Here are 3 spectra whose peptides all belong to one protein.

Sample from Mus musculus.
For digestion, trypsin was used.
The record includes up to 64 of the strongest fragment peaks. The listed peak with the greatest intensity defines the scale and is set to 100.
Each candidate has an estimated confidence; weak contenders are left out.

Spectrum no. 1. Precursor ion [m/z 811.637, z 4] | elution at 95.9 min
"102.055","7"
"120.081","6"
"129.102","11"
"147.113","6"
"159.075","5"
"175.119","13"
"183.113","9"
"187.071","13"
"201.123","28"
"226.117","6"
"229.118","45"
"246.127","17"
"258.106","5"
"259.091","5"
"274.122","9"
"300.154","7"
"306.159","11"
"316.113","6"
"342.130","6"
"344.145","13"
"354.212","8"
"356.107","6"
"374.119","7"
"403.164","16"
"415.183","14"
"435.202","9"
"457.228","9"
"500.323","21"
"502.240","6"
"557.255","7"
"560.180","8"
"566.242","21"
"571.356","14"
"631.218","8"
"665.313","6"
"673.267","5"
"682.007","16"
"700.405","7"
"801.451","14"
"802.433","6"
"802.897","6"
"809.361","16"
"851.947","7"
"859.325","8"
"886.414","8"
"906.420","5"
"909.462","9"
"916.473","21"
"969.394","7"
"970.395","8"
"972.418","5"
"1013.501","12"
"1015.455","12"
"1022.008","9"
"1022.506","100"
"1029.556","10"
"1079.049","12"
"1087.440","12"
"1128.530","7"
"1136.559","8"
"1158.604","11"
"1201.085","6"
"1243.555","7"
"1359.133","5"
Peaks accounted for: 147.11 y1 +K | 500.32 y4 +PQK | 571.36 y5 +A | 700.41 y6 +E | 801.45 y7 +T | 916.47 y8 +D | 306.16 y8+++ | 1029.56 y9 +I | 1158.60 y10 +E | 851.95 y15++ | 909.46 y16++ +D | 1022.51 y18++ +PE | 682.01 y18+++ | 1079.05 y19++ +I | 1136.56 y20++ +D | 1201.09 y21++ +E | 229.12 b2 +ID | 457.23 b4 +LD | 972.42 b9 | 1087.44 b10 +D | 129.10 y1-H2O | 1013.50 y18-H2O++ | 201.12 a2 | 159.08 int DA-CO | 187.07 int DA | 226.12 int PQ | 258.11 int AGE | 259.09 int EE | 300.15 int LDA | 316.11 int GEE | 342.13 int PED | 344.15 int DLD | 354.21 int PQK | 356.11 int EED-H2O | 374.12 int EED | 415.18 int DLDA | 557.26 int PEDSK | 102.06 E immonium
Suggested sequence: IDLDAGEEEDIPEDSKDTIEIDTEAPQKK [very strong]

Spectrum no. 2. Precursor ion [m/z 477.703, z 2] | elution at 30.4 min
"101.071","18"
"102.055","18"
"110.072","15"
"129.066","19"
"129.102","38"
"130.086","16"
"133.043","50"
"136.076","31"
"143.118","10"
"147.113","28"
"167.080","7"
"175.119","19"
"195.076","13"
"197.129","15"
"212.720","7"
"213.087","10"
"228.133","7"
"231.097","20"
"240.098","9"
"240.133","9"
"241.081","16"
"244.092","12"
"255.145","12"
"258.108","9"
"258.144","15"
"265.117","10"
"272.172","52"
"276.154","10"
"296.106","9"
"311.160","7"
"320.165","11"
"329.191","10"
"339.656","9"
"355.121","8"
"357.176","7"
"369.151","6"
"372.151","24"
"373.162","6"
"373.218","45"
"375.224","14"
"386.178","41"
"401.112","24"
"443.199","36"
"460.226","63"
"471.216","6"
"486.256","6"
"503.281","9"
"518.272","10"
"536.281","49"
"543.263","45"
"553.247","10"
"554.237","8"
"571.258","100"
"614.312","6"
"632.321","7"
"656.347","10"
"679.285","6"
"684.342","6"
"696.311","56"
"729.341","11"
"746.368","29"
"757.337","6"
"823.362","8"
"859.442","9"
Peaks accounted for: 175.12 y1 +R | 272.17 y2 +P | 373.22 y3 +T | 536.28 y4 +Y | 696.31 y5 +C(+57.02) | 255.15 y2-NH3 | 518.27 y4-H2O | 679.29 y5-NH3 | 339.66 y5-H2O++ | 241.08 b2-H2O | 401.11 b3-H2O | 102.06 a1 | 231.10 a2 | 133.04 C(cam) immonium | 136.08 Y immonium
Suggested sequence: EEC(+57.02)YTPR [very strong]
Apparently also in the isolation window: RGGDGQINEQVEK, charge 3, m/z 477.24; its peaks: 147.11 y1 | 276.15 y2 | 375.22 y3 | 386.18 b4 | 443.20 b5 | 503.28 y4 | 571.26 b6 | 632.32 y5 | 684.34 b7 | 746.37 y6

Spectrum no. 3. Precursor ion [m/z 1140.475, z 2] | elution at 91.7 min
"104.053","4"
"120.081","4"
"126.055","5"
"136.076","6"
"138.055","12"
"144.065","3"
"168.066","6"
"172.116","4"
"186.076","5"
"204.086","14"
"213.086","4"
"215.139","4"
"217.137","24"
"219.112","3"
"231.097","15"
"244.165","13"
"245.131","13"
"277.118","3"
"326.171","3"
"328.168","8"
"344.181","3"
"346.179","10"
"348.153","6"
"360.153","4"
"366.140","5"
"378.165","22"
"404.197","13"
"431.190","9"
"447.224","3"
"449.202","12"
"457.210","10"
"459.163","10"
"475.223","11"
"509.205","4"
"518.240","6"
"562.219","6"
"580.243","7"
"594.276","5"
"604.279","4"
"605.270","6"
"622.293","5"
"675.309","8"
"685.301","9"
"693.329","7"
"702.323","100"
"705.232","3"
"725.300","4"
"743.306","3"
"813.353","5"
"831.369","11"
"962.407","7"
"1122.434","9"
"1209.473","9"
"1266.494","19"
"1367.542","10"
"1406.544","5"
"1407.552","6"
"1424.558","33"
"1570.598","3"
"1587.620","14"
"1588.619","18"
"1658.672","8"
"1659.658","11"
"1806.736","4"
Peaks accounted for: 244.17 y2 +PK | 404.20 y3 +C(+57.02) | 518.24 y4 +N | 605.27 y5 +S | 702.32 y6 +P | 831.37 y7 +E | 962.41 y8 +M | 1122.43 y9 +C(+57.02) | 1209.47 y10 +S | 1266.49 y11 +G | 1367.54 y12 +T | 1424.56 y13 +G | 1587.62 y14 +Y | 1658.67 y15 +A | 245.13 b2 +MI | 346.18 b3 +T | 475.22 b4 +E | 622.29 b5 +F | 693.33 b6 +A | 685.30 y6-NH3 | 813.35 y7-H2O | 1406.54 y13-H2O | 1407.55 y13-NH3 | 1570.60 y14-NH3 | 328.17 b3-H2O | 457.21 b4-H2O | 604.28 b5-H2O | 675.31 b6-H2O | 217.14 a2 | 447.22 a4 | 213.09 int TE-H2O | 215.14 int IT | 219.11 int FA | 231.10 int TE | 277.12 int EF | 326.17 int ITE-H2O | 344.18 int ITE | 348.15 int EFA | 360.15 int TEF-H2O | 378.17 int TEF | 449.20 int TEFA | 459.16 int PSNC(+57.02) | 104.05 M immonium | 120.08 F immonium | 136.08 Y immonium | 1588.62 y14 13C
Suggested sequence: MITEFAYGTGSC(+57.02)MEPSNC(+57.02)PK [very strong]

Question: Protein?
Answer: Sodium/glucose cotransporter 1 (Slc5a1, Q8C3K6).

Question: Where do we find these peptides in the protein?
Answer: EECYTPR (253-259), MITEFAYGTGSCMEPSNCPK (500-519), IDLDAGEEEDIPEDSKDTIEIDTEAPQKK (571-599).

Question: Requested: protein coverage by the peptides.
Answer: Of 665 residues, they cover 56 (8%).